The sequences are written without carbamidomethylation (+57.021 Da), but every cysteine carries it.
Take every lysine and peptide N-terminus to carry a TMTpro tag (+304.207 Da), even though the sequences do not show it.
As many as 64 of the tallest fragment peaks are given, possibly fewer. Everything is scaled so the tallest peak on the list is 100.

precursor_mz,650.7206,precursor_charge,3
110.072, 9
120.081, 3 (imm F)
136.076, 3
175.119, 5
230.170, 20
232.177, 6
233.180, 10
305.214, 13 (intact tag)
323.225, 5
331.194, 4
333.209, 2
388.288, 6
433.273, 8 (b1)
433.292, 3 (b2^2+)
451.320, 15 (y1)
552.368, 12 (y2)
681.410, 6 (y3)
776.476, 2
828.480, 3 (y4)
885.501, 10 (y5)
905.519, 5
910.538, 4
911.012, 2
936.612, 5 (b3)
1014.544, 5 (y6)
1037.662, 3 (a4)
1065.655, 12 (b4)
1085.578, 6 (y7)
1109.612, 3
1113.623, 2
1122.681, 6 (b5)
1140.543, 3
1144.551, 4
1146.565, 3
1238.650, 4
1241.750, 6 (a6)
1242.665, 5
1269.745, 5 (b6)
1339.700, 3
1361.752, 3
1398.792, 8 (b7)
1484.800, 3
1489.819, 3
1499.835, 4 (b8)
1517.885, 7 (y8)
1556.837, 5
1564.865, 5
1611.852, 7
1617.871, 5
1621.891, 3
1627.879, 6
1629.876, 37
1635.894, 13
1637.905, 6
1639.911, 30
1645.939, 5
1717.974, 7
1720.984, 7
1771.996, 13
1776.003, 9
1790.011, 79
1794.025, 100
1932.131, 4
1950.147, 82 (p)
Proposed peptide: QKAEGFETK
Match confidence: 99%
Also possible: none in contention
Calculated mass: 1949.1404 Da | Precursor mass error: -0.2 ppm | Share of listed intensity explained: 33% | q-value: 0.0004 | Measured neutral mass: 1949.140 Da | Order not fixed by the main ion series: none

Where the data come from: Sample species: Python bivittatus. Sample conditions: material: heart ventricle tissue; mixed: pooled feeding timepoints (TMT multiplex). The proteins had been digested by trypsin. The spectra were recorded on Q Exactive HF-X. Peaks come from MaxQuant's processed lists, in which most multiply charged fragments are given as 1+.